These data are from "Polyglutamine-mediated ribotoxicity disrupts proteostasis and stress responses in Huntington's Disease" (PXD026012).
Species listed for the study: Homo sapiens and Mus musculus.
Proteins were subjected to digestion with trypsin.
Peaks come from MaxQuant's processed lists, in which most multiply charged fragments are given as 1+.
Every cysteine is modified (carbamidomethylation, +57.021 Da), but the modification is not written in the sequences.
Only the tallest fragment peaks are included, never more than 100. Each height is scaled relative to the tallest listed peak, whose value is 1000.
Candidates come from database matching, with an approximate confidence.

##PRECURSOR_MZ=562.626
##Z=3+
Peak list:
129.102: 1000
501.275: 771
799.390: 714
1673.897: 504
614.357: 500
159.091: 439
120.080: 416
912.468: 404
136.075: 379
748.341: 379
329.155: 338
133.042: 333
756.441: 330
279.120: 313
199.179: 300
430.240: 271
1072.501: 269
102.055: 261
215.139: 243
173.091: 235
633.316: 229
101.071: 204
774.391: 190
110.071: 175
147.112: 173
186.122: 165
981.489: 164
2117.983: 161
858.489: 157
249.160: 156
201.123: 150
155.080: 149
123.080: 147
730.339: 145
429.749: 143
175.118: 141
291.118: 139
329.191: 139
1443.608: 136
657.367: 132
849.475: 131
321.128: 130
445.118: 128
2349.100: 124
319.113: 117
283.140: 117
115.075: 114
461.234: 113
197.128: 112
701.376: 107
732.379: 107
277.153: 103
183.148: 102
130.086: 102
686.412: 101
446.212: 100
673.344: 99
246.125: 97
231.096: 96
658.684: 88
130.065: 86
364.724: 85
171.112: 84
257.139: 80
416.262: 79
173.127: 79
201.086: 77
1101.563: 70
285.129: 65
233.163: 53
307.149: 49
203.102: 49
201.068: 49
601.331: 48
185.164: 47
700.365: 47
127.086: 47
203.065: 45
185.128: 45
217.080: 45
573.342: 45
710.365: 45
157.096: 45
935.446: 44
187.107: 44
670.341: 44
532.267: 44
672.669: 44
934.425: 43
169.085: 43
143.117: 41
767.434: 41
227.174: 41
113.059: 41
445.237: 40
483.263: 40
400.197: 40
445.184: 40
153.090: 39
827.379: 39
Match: DLERGVEICIATPGR
Conf.: high
Modified residues: only the fixed ones; Chemical formula: C70H120N22O24S; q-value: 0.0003; Observed mass: 1684.856 Da
Fragment annotation:
y_5 501.275
b_7 799.390
y_6 614.357
b_8 912.468
imm(C(cam)) 133.042
y_4 430.240
b_9 1072.501
imm(E) 102.055
y_7 774.391
a_2 201.123
y_1 175.118
y_3 329.191
b_6 670.341
y_5-H2O 483.263
b_7²⁺ 400.197